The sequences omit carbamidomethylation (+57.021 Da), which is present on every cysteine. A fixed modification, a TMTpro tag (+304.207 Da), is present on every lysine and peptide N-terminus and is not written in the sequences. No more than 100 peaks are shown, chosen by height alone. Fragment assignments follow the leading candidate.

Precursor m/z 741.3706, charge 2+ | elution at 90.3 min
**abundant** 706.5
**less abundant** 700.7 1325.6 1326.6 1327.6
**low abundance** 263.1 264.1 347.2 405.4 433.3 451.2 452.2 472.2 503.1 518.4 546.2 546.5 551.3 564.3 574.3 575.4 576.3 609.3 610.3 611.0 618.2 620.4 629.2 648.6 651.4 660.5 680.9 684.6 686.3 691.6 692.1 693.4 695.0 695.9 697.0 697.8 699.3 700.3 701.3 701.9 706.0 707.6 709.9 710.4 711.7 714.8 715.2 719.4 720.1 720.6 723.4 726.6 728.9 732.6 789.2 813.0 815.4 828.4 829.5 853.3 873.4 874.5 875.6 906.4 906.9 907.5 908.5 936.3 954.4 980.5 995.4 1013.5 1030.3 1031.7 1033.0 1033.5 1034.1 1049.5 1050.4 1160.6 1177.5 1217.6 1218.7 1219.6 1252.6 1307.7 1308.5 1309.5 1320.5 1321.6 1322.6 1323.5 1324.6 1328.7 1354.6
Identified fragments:
* 433.3 = b1
* 936.3 = y6
* 1049.5 = y7
* 1050.4 = y7 13C
* 1160.6 = b6
Interpretation: QIFCCFFR
Est. probability: 90%
Lower-ranked matches: none
Modifications: only the fixed ones; Calculated mass: 1480.7280 Da; Mass error: -0.9 ppm; Share of listed intensity explained: 5%; Bond coverage: 3 of 7; Observed mass: 1480.727 Da; Order not shown by the fragments: F3-F6, F7-R8

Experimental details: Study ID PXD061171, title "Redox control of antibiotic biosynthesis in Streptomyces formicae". The sample comes from Streptomyces formicae. Experimental condition: material: whole-cell biomass; medium: SFM agar; time: 5 days growth. Digestion protease: trypsin. Spectra were recorded on Orbitrap Eclipse using CID fragmentation. Fragment tolerance: 0.5 m/z.